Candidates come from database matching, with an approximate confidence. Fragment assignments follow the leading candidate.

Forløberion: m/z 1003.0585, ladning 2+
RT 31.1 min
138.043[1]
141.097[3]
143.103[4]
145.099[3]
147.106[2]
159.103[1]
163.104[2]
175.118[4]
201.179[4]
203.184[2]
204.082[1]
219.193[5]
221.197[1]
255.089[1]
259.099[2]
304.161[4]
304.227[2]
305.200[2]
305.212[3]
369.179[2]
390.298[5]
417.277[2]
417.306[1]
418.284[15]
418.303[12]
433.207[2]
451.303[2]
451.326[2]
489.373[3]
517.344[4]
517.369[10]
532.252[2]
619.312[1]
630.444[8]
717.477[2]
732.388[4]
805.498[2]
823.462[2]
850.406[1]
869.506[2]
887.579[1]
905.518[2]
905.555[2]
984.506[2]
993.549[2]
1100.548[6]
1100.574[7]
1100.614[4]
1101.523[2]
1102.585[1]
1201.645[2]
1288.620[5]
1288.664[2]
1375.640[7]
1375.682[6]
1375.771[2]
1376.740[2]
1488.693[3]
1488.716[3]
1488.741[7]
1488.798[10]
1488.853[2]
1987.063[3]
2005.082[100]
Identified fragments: y1 (175.118), y2 (304.161), y3 (433.207), y5 (619.312), y6 (732.388), y10 (1100.548), y12 (1288.620), y13 (1375.682), y14 (1488.741), b1 (418.303), b2 (517.369), b3 (630.444), b4 (717.477), b6 (905.555), a1 (390.298), a2 (489.373), int(PAAE) (369.179), whole tag (305.212)
Top hit: [+304.2054]-LVLSSTPAAELSVEER - 99%
Backbone bonds with an ion: 10 of 15; Protein match: 14-3-3 domain-containing protein (Ahy_A08g038522, A0A445BTV1); Location: 37-52; Species: Arachis hypogaea; Precursor neutral mass: 2004.102 Da; Order not fixed by the main ion series: S5-T6, P7-E10, S12-V13

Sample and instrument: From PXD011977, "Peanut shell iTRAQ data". The sample material stems from Arachis hypogaea. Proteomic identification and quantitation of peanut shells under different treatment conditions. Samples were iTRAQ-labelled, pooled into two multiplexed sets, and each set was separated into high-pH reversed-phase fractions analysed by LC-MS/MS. Sample conditions: run type: fraction series; material: shell; extract: high-pH reversed-phase peptide fraction; itraq channels: mixed treatment conditions. Protein cleavage by trypsin. MS used: TripleTOF 5600.